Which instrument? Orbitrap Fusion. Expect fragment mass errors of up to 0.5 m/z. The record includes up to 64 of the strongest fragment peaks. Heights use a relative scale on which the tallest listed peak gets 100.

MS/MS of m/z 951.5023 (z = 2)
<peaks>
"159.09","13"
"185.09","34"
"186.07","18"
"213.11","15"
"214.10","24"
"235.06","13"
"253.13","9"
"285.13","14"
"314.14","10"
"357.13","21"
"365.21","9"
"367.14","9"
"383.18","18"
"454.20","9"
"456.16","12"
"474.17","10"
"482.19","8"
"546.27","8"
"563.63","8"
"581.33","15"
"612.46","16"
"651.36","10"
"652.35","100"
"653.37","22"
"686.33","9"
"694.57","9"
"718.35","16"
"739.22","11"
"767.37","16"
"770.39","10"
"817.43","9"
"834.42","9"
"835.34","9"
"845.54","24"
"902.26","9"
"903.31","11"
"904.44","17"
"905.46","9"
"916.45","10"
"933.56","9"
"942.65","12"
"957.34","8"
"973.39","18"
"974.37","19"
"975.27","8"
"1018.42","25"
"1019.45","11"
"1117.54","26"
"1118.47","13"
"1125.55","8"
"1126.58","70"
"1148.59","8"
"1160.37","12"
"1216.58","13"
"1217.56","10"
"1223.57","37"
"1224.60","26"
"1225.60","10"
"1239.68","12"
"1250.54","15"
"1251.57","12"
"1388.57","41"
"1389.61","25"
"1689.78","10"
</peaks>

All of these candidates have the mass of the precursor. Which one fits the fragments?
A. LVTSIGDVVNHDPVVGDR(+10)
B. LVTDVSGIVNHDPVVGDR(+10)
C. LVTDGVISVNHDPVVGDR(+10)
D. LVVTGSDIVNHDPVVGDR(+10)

Answer: A
Matched b and y ions by option: 17 for A, 13 for B, 13 for C and 12 for D.

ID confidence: 0.99
Annotation: {"185.09": "y1+ or a2+", "213.11": "b2+", "314.14": "b3+", "357.13": "y3+", "383.18": "b4-H2O+", "456.16": "y4+", "652.35": "y6+", "653.37": "y6+ isotope", "686.33": "b7+", "767.37": "y7+ or b8-H2O+", "845.54": "y16++", "904.44": "y8+", "905.46": "y8+ isotope", "942.65": "precursor-H2O++", "1018.42": "y9+", "1019.45": "y9+ isotope", "1117.54": "y10+", "1118.47": "y10+ isotope", "1216.58": "y11+", "1217.56": "y11+ isotope", "1250.54": "b12+", "1251.57": "b12+ isotope", "1388.57": "y13+", "1389.61": "y13+ isotope", "1689.78": "y16+"}